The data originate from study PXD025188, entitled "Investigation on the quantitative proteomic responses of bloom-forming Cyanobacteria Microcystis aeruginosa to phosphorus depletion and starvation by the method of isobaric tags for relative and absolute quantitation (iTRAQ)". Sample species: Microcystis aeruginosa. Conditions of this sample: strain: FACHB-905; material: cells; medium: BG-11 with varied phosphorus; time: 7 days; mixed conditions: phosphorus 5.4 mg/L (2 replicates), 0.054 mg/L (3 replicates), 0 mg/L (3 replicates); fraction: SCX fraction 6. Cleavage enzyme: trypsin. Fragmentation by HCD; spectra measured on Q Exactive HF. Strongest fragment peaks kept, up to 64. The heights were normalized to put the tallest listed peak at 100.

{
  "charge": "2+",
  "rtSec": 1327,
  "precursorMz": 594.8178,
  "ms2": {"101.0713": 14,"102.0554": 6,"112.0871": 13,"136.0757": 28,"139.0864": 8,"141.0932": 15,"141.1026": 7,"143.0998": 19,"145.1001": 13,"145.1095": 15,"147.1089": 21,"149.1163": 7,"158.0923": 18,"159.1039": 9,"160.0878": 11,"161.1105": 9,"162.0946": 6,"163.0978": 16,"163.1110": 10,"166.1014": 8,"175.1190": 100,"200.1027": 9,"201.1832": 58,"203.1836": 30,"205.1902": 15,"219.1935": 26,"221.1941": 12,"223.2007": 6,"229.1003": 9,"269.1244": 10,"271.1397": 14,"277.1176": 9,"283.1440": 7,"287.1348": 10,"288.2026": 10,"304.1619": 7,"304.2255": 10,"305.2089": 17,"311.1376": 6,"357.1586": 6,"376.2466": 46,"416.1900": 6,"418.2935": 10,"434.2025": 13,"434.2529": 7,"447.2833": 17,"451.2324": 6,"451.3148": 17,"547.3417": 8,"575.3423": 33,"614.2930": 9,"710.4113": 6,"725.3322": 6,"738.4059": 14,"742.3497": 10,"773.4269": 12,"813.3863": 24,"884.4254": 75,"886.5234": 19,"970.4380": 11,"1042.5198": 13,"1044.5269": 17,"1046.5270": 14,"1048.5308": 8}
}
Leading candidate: (+304.21)-AAQYFER
Conf.: very high, 99%
Molecular formula: C47[13C]7H81N14[15N]O15 | Monoisotopic mass: 1187.6242 Da | Precursor error: -2.6 ppm | Cleavages seen: 6 of 6 | Protein's organism: Microcystis aeruginosa | Observed mass: 1187.621 Da | Residues the ladder does not order: none
Annotated peaks:
m/z 175.1190: y1
m/z 304.1619: y2
m/z 451.2324: y3
m/z 614.2930: y4
m/z 742.3497: y5
m/z 813.3863: y6
m/z 376.2466: b1
m/z 447.2833: b2
m/z 575.3423: b3
m/z 738.4059: b4
m/z 158.0923: y1-NH3
m/z 287.1348: y2-NH3
m/z 434.2025: y3-NH3
m/z 725.3322: y5-NH3
m/z 547.3417: a3
m/z 710.4113: a4
m/z 101.0713: imm(Q)
m/z 102.0554: imm(E)
m/z 112.0871: imm(R-NH3)
m/z 136.0757: imm(Y)
m/z 305.2089: intact tag